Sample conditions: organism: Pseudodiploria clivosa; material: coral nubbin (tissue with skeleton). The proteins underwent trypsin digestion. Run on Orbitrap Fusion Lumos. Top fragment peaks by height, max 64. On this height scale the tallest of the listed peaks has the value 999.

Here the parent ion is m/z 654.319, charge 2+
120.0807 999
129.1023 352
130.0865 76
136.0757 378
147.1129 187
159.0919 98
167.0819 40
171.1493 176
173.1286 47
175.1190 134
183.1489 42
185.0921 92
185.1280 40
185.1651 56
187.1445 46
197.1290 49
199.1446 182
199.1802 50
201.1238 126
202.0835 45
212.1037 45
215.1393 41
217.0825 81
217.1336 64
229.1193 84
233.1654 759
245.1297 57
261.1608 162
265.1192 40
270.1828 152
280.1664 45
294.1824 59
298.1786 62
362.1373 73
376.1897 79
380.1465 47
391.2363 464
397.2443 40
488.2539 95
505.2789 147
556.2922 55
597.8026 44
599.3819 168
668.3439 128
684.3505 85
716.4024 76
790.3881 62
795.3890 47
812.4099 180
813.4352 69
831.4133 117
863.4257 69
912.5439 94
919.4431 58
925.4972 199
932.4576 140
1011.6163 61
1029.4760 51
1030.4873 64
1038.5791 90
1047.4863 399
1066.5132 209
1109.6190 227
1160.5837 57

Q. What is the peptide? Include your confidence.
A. FLDTYYNPFK
P(correct): 99%

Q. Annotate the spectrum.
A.
* 147.1129 = y1+
* 294.1824 = y2+
* 391.2363 = y3+
* 505.2789 = y4+
* 668.3439 = y5+
* 831.4133 = y6+
* 932.4576 = y7+
* 1047.4863 = y8+
* 1160.5837 = y9+
* 261.1608 = b2+
* 376.1897 = b3+
* 129.1023 = y1-H2O+
* 130.0865 = y1-NH3+
* 488.2539 = y4-NH3+
* 1029.4760 = y8-H2O+
* 233.1654 = a2+
* 201.1238 = internal-LD-CO
* 212.1037 = internal-NP
* 217.0825 = internal-DT
* 217.1336 = internal-PF-CO
* 229.1193 = internal-LD
* 245.1297 = internal-PF
* 265.1192 = internal-TY
* 362.1373 = internal-DTY-H2O
* 380.1465 = internal-DTY
* 120.0807 = Imm-F
* 136.0757 = Imm-Y
* 1030.4873 = y8-H2O+ 13C

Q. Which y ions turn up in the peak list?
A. y1, y2, y3, y4, y5, y6, y7, y8 and y9.

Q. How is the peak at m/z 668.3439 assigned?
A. The ion at m/z 668.3439 is y5+, corresponding to the last 5 residues (YNPFK), charge 1+.